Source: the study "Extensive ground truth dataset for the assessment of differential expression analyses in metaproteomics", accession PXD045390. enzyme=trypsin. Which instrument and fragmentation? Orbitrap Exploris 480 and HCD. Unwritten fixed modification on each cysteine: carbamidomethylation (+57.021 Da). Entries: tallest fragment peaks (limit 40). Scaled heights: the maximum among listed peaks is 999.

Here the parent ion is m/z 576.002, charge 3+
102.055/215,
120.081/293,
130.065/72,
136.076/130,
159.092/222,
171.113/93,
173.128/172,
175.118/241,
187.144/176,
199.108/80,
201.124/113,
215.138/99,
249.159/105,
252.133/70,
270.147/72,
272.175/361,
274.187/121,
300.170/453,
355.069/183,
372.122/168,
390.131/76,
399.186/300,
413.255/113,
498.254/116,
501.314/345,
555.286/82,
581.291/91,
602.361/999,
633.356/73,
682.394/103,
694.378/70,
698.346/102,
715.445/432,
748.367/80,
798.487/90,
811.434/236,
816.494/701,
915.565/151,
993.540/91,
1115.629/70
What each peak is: y_1 +R (175.118); y_2 +V (274.187); y_4 +NL (501.314); y_5 +T (602.361); y_6 +L (715.445); y_7 +T (816.494); y_8 +V (915.565); b_2 +WL (300.170); b_3 +I (413.255); b_6 +PTA (682.394); b_7 +E (811.434); y_7-H2O (798.487); b_9-H2O (993.540); a_2 (272.175); PT-CO internal (171.113); VT-CO internal (173.128); TL-CO internal (187.144); PT internal (199.108); VT internal (201.124); TL internal (215.138); PTA-H2O internal (252.133); PTA internal (270.147); PTAE internal (399.186); PTAEV internal (498.254); imm. E (102.055); imm. W (159.092)
Candidate: WLIPTAEVTLTNLVR (prob. 0.99)
Modifications: none
Monoisotopic mass: 1724.9825 Da
Observed mass: 1724.984 Da
Order not fixed by the main ion series: W1-L2, P4-A6, N12-L13